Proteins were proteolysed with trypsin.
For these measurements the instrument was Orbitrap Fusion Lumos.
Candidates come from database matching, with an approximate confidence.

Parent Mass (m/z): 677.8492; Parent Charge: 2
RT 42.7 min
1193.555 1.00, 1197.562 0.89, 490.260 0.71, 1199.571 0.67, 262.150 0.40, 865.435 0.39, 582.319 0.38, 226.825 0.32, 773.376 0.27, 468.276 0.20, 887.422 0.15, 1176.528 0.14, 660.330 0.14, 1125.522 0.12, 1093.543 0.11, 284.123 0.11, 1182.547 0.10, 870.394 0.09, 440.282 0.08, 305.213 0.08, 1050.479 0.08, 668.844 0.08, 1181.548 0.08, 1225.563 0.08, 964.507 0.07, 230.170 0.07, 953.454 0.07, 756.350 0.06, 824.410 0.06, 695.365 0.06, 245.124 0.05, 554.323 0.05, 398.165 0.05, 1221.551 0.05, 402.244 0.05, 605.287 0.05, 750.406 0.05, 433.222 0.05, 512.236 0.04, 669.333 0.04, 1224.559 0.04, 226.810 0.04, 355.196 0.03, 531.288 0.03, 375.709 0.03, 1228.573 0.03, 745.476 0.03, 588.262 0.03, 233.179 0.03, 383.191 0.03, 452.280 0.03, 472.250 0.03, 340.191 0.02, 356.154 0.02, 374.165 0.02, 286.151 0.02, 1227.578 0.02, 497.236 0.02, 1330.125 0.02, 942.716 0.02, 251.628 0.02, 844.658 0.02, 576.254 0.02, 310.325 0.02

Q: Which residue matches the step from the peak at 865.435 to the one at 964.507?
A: That is a gap of 99.072, so it matches valine (V) (residue mass 99.068).

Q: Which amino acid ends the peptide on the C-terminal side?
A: That is arginine (R).

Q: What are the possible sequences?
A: [TMTpro]-YNPADVESR [0.99]

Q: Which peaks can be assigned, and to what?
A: {"y2-NH3": 245.124, "y2": 262.150, "int(PAD)": 284.123, "cleaved tag": 305.213, "y3-NH3": 374.165, "int(PADV)": 383.191, "int(NPAD)": 398.165, "a1": 440.282, "b1": 468.276, "y4-H2O": 472.250, "y4": 490.260, "int(PADVE)": 512.236, "a2": 554.323, "b2": 582.319, "y5-NH3": 588.262, "y5": 605.287, "precursor-H2O²⁺": 668.844, "precursor-NH3²⁺": 669.333, "b4": 750.406, "y7-NH3": 756.350, "y7": 773.376, "b5": 865.435, "y8-NH3": 870.394, "y8": 887.422, "b6": 964.507, "b7": 1093.543}

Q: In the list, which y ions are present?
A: y2, y4, y5, y7 and y8.

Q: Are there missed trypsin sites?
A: Count: 0.

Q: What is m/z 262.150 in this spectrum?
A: The ion y2 gives the peak at m/z 262.150; it corresponds to the last 2 residues (SR), charge 1+.